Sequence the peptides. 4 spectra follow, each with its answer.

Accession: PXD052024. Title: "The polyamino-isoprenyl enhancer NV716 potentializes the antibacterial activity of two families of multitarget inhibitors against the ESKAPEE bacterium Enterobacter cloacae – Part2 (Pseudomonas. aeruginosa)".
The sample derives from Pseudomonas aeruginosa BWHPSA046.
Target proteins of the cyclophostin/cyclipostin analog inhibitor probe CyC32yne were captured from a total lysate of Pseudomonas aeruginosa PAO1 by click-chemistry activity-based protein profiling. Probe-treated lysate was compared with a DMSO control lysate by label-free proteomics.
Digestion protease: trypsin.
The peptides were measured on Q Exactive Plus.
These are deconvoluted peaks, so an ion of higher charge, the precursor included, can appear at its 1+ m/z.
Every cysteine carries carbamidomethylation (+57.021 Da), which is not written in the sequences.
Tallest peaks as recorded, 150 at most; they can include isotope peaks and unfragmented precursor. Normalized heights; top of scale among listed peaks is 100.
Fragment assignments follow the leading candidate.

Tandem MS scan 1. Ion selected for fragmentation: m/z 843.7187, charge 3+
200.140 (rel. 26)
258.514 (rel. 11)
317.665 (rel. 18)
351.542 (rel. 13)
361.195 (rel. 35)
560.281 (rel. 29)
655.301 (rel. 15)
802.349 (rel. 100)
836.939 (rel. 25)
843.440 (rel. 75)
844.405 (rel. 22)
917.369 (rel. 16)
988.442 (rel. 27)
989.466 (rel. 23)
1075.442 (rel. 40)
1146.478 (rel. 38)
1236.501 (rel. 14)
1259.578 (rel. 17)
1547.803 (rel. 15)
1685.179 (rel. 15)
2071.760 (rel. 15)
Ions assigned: y2 +WR at 361.195, y6 at 802.349, y7 +D at 917.369, y9 +SA at 1075.442, y10 +A at 1146.478, y11 +I at 1259.578
Possible identities:
1. SHTVSAQGGITCAIASADPNDDWR | 0.90
Matched intensity: 42%
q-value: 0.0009
Order taken from the database: S1-A13, S16-A17, P19-D22, W23-R24

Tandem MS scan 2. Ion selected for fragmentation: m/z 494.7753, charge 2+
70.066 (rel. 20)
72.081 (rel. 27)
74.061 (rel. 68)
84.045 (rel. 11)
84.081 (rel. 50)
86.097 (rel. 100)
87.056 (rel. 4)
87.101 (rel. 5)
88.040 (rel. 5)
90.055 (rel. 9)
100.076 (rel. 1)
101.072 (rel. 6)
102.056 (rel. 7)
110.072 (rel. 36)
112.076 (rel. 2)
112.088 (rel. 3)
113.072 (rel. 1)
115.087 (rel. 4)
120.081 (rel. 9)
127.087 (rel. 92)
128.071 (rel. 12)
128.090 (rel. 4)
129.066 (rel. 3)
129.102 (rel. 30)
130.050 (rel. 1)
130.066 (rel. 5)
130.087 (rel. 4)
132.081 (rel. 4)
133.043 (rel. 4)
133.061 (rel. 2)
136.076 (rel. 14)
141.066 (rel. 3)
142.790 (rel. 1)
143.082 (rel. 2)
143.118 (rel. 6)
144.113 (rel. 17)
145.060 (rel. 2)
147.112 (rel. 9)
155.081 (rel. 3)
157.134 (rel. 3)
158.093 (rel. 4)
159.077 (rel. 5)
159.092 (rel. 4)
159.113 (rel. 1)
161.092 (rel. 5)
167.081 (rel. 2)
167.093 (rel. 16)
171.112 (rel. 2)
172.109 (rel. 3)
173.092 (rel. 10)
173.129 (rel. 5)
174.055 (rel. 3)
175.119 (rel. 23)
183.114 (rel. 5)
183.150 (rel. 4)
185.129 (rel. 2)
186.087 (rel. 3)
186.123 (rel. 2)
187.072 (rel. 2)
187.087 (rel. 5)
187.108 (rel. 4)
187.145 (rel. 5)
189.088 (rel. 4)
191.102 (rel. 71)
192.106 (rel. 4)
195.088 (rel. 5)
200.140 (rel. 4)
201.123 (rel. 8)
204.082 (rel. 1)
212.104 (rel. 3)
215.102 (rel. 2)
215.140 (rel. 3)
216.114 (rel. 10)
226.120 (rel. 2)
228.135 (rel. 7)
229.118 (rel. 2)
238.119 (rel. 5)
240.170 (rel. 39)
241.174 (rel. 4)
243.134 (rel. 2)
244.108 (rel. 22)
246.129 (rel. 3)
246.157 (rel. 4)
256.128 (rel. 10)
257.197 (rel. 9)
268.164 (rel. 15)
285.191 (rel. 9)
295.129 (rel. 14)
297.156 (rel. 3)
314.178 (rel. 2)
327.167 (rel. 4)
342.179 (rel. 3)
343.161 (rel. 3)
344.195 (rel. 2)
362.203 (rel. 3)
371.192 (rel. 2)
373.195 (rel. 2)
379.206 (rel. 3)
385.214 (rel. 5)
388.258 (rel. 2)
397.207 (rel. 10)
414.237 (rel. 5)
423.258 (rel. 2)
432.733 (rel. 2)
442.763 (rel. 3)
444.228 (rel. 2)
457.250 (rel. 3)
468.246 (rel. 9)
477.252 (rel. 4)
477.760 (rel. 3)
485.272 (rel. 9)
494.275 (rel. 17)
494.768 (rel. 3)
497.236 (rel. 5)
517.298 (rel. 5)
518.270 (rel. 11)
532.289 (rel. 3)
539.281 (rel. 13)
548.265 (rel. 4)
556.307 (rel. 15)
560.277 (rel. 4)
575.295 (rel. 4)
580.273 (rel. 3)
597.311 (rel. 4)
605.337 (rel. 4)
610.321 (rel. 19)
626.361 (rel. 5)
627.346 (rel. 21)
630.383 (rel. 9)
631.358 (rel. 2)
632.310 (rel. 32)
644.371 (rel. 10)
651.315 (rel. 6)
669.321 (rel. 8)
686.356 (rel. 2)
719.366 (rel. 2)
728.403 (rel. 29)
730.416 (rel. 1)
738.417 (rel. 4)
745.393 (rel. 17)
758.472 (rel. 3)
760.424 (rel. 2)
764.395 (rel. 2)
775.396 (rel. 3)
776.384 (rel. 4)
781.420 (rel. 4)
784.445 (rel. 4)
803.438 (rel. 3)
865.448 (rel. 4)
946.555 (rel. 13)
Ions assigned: y1 +K at 147.112, y5 at 556.307, y6 2+ +A at 314.178, b2 +TL at 215.140, b3 +F at 362.203, b6 +APP at 627.346, b7 +T at 728.403, y1-H2O at 129.102, y1-NH3 at 130.087, y5-NH3 at 539.281, y6-NH3 at 610.321, b3-H2O at 344.195, a1 at 74.061, a2 at 187.145, imm. P at 70.066, imm. K-NH3 at 84.081, imm. L/I at 86.097, imm. N at 87.056, imm. F at 120.081, imm. L/I M+1 at 87.101
Possible identities:
1. TLFAPPTNK | 0.90
Matched intensity: 30%
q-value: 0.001
Order taken from the database: T1-L2

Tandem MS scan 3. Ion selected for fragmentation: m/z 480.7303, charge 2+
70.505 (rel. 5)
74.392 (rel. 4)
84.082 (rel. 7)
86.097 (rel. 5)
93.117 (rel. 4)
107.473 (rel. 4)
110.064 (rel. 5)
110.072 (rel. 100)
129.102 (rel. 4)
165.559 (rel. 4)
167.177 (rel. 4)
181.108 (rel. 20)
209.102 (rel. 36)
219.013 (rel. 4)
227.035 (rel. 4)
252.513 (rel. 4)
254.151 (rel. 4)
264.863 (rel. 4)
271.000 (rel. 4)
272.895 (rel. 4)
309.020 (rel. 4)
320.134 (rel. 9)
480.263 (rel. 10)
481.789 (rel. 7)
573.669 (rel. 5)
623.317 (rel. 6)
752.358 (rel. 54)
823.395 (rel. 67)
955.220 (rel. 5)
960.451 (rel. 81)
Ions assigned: y5 at 623.317, y6 +E at 752.358, y7 +A at 823.395, b2 +HA at 209.102, b3-H2O at 320.134, a2 at 181.108, precursor at 960.451, imm. H at 110.072
Possible identities:
1. HAEEVYRG | 0.90
Matched intensity: 78%
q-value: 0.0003
Order taken from the database: E4-G8

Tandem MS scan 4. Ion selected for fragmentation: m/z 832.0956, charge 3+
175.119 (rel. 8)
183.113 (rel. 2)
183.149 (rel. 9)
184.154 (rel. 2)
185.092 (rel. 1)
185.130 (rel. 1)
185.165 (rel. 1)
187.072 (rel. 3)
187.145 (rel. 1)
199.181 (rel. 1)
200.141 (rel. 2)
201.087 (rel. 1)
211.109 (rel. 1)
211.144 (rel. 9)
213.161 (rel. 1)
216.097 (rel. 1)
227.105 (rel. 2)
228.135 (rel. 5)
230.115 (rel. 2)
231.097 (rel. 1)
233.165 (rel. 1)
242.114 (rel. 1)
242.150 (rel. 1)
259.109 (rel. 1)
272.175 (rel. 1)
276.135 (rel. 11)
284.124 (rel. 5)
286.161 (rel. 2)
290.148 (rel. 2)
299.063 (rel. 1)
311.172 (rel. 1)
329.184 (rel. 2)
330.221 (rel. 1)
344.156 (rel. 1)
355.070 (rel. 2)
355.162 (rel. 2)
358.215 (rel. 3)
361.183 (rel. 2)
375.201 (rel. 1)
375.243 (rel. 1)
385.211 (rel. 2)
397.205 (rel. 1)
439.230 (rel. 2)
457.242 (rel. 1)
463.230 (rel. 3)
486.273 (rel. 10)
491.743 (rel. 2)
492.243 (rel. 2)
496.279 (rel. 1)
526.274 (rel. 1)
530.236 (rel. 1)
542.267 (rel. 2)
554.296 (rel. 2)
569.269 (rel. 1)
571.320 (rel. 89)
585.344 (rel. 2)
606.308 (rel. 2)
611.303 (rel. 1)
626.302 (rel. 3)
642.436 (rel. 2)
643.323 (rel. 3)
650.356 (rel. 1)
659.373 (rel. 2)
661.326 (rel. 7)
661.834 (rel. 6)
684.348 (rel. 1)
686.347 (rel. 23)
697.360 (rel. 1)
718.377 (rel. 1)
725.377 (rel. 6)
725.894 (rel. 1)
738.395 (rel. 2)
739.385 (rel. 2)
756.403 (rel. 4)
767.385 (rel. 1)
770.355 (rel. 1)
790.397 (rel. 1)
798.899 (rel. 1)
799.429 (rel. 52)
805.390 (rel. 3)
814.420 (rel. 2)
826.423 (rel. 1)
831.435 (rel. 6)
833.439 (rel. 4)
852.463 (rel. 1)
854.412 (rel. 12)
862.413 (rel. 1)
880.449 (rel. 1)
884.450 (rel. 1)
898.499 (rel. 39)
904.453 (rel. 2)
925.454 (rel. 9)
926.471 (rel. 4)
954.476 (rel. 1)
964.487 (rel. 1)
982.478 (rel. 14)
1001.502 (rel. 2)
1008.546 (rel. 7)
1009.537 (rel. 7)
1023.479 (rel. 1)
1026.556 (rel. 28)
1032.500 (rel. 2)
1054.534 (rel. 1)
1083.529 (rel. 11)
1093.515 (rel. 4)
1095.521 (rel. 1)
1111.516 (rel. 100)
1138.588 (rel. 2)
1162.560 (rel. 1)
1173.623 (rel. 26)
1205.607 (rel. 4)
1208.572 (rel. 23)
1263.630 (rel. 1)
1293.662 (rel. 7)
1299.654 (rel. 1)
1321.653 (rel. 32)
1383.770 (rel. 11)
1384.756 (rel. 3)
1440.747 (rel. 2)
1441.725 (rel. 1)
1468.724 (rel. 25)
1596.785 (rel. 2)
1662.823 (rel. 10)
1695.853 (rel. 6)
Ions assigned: y1 +R at 175.119, y2 +D at 290.148, y3 +A at 361.183, y5 +PL at 571.320, y5 2+ at 286.161, y6 +D at 686.347, y7 +I at 799.429, y8 +V at 898.499, y9 +Q at 1026.556, y10 +F at 1173.623, y12 +PL at 1383.770, b5 at 626.302, b6 +V at 725.377, b7 +E at 854.412, b8 +A at 925.454, b8 2+ at 463.230, b9 +G at 982.478, b9 2+ at 491.743, b10 +E at 1111.516, b11 +P at 1208.572, b12 +L at 1321.653, b12 2+ at 661.326, b13 +F at 1468.724, b14 +Q at 1596.785, b14 2+ at 798.899, b15 +V at 1695.853, y3-NH3 at 344.156, y4-NH3 at 457.242, y5-NH3 at 554.296, y9-H2O at 1008.546, y9-NH3 at 1009.537, y17-NH3 2+ at 926.471, b10-H2O at 1093.515, a9 at 954.476, a10 at 1083.529, a12 at 1293.662, precursor-NH3 3+ at 826.423, internal PL-CO at 183.149, internal LA at 185.130, internal VI-CO at 185.165, internal GE at 187.072, internal QV-CO at 200.141, internal EA at 201.087, internal PL at 211.144, internal VI at 213.161, internal EP at 227.105, internal QV at 228.135, internal FQ at 276.135, internal PGE at 284.124, internal AGEP at 355.162, internal PLF at 358.215, internal FQV at 375.201, internal GEPL at 397.205, internal PLFQ at 486.273, internal PGEWV at 569.269, internal PLFQV at 585.344, internal PL-CO M+1 at 184.154, b12 2+ M+1 at 661.834
Possible identities:
1. RPGEWVEAGEPLFQVIDPLADR | 0.99
Matched intensity: 85%
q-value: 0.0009
Order taken from the database: R1-W5, P18-L19